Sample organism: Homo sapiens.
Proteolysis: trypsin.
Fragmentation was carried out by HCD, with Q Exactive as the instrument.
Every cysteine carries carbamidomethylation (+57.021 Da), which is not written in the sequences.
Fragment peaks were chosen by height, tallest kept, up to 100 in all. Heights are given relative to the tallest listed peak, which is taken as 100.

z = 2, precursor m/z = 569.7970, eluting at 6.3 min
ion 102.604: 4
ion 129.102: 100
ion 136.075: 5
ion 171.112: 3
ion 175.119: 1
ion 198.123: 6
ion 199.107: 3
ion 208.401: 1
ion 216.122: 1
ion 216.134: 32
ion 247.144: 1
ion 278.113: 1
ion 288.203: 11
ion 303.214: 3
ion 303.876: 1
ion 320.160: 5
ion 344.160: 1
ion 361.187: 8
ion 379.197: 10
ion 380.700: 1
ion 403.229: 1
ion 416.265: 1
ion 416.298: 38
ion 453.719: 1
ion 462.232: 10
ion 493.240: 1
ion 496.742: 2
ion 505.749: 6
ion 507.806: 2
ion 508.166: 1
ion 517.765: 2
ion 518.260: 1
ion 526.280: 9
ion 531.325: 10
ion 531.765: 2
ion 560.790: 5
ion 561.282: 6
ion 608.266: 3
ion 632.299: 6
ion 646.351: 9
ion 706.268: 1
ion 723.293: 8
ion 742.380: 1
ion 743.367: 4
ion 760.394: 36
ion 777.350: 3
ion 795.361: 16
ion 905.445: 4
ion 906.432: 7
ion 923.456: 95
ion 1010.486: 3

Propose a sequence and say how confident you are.
SKYNDDIRK - firm, 99%

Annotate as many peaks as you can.
m/z 129.102: y_1-H2O
m/z 136.075: immonium Y
m/z 198.123: b_2-H2O
m/z 199.107: b_2-NH3
m/z 216.134: b_2
m/z 278.113: int YN
m/z 303.214: y_2
m/z 361.187: b_3-H2O
m/z 379.197: b_3
m/z 380.700: y_6++
m/z 416.298: y_3
m/z 453.719: y_7-NH3++
m/z 462.232: y_7++
m/z 493.240: b_4
m/z 496.742: b_8++
m/z 508.166: int YNDD
m/z 517.765: y_8-NH3++
m/z 526.280: y_8++
m/z 531.325: y_4
m/z 560.790: precursor-H2O++
m/z 561.282: precursor-NH3++
m/z 608.266: b_5
m/z 646.351: y_5
m/z 706.268: b_6-NH3
m/z 723.293: b_6
m/z 742.380: y_6-H2O
m/z 743.367: y_6-NH3
m/z 760.394: y_6
m/z 905.445: y_7-H2O
m/z 906.432: y_7-NH3
m/z 923.456: y_7

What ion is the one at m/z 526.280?
The ion observed at m/z 526.280 is y_8++. It represents the last 8 residues (KYNDDIRK), charge 2+.

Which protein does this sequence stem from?
Mitochondrial fission 1 protein (FIS1, Q9Y3D6), residues 45 to 53.

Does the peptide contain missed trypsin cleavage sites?
2 found, after K2 and R8.

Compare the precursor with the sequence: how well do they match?
The error is +1.4 ppm relative to the theoretical m/z of 569.7962.